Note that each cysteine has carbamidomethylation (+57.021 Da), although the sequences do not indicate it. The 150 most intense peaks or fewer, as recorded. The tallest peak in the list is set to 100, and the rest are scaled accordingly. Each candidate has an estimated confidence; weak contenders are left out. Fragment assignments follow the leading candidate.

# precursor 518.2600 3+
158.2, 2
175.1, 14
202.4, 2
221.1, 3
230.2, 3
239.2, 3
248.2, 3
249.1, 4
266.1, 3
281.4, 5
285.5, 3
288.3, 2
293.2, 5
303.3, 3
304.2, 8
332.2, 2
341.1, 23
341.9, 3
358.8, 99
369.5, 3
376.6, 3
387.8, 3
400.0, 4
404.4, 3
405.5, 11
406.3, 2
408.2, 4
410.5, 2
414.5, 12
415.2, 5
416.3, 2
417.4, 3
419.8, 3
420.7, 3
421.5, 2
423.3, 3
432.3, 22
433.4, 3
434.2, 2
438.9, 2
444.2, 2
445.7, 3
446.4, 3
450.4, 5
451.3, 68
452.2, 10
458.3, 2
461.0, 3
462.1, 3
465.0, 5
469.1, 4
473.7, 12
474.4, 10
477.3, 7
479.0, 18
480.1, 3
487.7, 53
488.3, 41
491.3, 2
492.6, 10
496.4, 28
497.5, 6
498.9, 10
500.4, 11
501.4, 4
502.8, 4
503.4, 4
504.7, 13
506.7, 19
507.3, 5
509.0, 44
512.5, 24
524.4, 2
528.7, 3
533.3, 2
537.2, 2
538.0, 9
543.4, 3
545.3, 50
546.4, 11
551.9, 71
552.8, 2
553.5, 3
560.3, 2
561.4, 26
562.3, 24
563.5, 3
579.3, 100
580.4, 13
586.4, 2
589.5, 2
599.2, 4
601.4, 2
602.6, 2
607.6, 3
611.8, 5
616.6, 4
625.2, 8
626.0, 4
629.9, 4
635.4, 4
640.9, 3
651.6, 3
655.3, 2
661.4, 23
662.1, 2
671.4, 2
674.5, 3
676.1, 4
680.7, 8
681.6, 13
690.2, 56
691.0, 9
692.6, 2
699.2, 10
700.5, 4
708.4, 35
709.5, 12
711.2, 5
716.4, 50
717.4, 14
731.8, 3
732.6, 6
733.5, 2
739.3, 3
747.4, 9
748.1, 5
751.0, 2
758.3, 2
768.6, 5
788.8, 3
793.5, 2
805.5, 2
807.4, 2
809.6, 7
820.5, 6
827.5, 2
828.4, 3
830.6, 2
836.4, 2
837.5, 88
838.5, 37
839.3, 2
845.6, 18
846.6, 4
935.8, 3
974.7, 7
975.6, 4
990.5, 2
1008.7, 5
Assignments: y1 at 175.1, y2 at 304.2, y5 2+ at 358.8, b3 at 432.3, b3 13C at 433.4, y3 at 451.3, y3 13C at 452.2, b7 2+ at 487.7, y7 2+ at 504.7, p-H2O 3+ at 512.5, b4 at 545.3, b4 13C at 546.4, b8 2+ at 551.9, y8 2+ or y4-H2O at 561.4, y4 at 579.3, y4 13C at 580.4, b10 2+ at 690.2, y10 2+ at 699.2, b5 at 708.4, b5 13C at 709.5, y5 at 716.4, y5 13C at 717.4, b6 at 837.5, b6 13C at 838.5, y6 at 845.6, y6 13C at 846.6
Candidate sequences: {"RQFLYEHQFER": "99%"}
PTMs: none; Bond coverage: 9 of 10; Source protein: Uncharacterized protein (NWMN_0376, A0A0H3KAU7); Residues: 141-151; Organism: Staphylococcus aureus; Measured neutral mass: 1551.758 Da

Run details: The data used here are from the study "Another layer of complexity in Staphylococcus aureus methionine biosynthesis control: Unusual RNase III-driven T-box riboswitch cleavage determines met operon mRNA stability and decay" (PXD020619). Taxonomy: Staphylococcus aureus subsp. aureus str. Newman. Sample details: strain: Newman; material: cells; medium: chemically defined medium without methionine; treatment: methionine addition after methionine deprivation; dose: 10 mM methionine; time: 240 min after methionine addition; method: Orbitrap Elite, label-free. Enzyme used for proteolysis: trypsin. The experiment used CID for fragmentation. MS2 resolution: low (0.5 m/z tolerance).